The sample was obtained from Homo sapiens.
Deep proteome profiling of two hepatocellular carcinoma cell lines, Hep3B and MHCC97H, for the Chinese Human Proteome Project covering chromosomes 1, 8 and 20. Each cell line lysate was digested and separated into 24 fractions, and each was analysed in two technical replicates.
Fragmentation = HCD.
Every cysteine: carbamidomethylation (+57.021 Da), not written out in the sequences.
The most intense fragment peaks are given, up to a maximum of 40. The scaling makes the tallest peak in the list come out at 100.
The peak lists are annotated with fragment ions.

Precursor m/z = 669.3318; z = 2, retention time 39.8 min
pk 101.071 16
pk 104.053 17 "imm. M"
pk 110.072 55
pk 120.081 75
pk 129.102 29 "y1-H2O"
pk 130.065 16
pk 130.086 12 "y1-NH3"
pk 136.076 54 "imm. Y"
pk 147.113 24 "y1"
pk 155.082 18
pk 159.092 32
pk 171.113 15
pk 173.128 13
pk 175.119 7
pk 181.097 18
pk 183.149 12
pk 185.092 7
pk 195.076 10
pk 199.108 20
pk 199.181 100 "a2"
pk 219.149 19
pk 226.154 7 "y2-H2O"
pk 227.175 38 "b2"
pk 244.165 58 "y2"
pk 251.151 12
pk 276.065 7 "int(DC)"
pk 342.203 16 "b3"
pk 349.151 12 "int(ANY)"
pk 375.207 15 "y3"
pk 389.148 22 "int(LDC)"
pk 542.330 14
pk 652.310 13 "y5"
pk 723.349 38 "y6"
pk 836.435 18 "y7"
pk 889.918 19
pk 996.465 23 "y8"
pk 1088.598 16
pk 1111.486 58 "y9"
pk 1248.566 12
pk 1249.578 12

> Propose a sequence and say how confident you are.
ILDCLANYMPK (confidence 99%)

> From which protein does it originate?
AP-1 complex subunit beta-1 (AP1B1, Q10567), residues 222 to 232.

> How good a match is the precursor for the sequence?
Calculated m/z 669.3332 implies an error of -2.2 ppm.

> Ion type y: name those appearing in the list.
y1, y2, y3, y5, y6, y7, y8 and y9.

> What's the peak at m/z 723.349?
m/z: 723.349 | Ion: y6 | Description: the last 6 residues (ANYMPK), charge 1+